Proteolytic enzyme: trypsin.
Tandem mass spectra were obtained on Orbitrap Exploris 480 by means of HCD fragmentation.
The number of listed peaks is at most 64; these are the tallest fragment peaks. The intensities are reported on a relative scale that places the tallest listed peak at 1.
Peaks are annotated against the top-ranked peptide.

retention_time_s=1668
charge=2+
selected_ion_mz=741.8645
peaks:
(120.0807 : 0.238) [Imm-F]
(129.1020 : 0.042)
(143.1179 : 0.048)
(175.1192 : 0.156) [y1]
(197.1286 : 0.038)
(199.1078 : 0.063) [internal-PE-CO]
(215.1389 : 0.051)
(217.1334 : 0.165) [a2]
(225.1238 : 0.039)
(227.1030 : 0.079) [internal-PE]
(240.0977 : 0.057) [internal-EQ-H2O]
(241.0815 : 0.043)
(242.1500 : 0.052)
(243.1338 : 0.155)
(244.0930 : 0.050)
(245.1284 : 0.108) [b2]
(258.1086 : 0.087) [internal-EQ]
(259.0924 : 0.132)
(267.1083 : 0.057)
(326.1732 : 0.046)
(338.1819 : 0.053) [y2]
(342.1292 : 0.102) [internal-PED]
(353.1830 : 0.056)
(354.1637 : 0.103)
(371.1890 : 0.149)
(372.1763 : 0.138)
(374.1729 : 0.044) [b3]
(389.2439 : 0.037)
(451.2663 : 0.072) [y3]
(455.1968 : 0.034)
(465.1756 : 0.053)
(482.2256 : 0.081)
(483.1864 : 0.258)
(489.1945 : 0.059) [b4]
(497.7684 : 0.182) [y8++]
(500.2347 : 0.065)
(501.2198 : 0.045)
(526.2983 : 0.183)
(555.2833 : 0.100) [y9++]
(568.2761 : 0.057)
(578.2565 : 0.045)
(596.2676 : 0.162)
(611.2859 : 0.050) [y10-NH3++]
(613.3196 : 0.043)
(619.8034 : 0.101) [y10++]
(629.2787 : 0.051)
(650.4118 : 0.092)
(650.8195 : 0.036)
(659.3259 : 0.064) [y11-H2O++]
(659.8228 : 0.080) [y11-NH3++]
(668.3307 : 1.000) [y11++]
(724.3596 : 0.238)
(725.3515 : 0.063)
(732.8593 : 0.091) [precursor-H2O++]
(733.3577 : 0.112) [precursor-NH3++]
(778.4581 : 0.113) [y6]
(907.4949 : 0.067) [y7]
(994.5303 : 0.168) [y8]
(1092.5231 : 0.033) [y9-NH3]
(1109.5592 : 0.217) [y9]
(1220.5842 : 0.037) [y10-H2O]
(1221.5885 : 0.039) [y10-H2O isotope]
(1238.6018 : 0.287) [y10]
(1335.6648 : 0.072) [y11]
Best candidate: FPEDSEQGK[+14.0157]LYR
Chance of being right: 85%
Other candidates: something unlisted, 15%
Elemental formula: C66H99N17O22 | Matched intensity: 60% | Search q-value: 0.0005 | Residues whose order the peaks leave open: Q7-K9